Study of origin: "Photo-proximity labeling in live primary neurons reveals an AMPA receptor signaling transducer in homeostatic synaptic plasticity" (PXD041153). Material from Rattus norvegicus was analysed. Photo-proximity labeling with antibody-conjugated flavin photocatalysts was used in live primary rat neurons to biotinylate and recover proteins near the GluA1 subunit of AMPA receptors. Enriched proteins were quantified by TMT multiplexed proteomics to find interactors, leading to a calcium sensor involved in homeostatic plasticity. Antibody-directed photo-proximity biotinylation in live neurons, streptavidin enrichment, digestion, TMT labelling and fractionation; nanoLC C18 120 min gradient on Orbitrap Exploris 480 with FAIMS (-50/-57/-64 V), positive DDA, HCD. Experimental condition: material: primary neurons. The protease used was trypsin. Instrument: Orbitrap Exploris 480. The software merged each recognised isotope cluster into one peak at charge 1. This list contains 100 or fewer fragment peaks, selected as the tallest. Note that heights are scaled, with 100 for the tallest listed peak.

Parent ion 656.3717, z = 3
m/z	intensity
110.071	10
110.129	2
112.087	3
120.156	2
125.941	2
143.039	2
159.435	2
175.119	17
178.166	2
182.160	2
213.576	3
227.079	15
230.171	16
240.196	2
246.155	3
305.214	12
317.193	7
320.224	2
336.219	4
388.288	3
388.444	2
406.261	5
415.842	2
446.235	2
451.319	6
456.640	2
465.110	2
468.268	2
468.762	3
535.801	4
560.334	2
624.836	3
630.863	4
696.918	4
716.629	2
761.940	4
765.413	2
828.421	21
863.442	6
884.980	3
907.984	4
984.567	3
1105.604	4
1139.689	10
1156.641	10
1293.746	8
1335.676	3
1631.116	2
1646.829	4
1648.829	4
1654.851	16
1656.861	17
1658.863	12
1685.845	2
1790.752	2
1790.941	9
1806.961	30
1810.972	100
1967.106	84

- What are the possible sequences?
  [TMTpro]-TATEK[TMTpro]PGVEEAAR [99%]

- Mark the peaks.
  [(1967.106, "precursor"), (828.421, "y8"), (175.119, "y1"), (305.214, "cleaved tag"), (1139.689, "b5"), (317.193, "y3"), (406.261, "b1"), (696.918, "b8++"), (630.863, "y9++"), (246.155, "y2"), (112.087, "imm R-NH3"), (446.235, "y4"), (560.334, "b3-H2O")]

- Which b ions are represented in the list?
  b1, b5 and b8.

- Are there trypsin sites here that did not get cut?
  None.

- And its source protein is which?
  NADPH:adrenodoxin oxidoreductase, mitochondrial (Fdxr, P56522), residues 286 to 298.

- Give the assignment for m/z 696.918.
  The ion at m/z 696.918 is b8++, corresponding to the first 8 residues (TATEKPGV), charge 2+.